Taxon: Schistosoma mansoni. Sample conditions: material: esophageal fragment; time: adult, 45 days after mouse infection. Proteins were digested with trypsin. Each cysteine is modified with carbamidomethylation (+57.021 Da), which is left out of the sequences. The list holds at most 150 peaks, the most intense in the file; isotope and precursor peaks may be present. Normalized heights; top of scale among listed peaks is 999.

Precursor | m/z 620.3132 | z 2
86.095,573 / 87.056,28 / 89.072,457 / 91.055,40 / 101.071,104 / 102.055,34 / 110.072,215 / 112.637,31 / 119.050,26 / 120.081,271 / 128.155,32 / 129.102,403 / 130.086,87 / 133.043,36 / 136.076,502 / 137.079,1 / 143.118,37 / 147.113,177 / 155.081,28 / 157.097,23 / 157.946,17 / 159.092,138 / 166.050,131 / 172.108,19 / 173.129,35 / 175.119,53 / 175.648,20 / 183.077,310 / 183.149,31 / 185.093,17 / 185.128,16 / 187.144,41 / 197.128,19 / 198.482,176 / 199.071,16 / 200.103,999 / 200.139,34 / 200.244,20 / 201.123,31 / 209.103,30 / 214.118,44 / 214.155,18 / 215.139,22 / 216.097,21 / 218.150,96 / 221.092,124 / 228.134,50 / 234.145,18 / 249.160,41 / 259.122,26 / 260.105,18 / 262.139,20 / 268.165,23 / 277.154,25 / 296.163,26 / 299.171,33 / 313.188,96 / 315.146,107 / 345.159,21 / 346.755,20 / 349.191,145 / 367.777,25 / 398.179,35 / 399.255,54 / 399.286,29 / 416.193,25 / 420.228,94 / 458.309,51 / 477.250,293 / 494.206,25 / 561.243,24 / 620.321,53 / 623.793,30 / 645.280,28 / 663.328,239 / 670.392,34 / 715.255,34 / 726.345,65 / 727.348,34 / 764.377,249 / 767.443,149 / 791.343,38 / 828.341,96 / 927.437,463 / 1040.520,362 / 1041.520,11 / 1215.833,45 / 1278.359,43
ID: AQIYTWGAMAK 99%
Calculated mass: 1238.6118 Da
Error: +0.1 ppm
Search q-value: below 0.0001
Neutral mass: 1238.612 Da
Matched peaks: b2 (200.103); imm(L/I) (86.095); imm(Y) (136.076); y8 (927.437); y1-H2O (129.102); y9 (1040.520); b2-NH3 (183.077); y5 (477.250); y7 (764.377); y6 (663.328); y1 (147.113); y3 (349.191); imm(W) (159.092); internal-WGA (315.146); imm(Q) (101.071); y2 (218.150); b3 (313.188); y4 (420.228); y1-NH3 (130.086); internal-IY-CO (249.160); y2-H2O (200.139); y2-NH3 (201.123); b3-NH3 (296.163); internal-TWGA (416.193); internal-IY (277.154); internal-TWG (345.159); a2 (172.108); internal-GAM (260.105); y9 M+1 (1041.520); imm(Y) M+1 (137.079)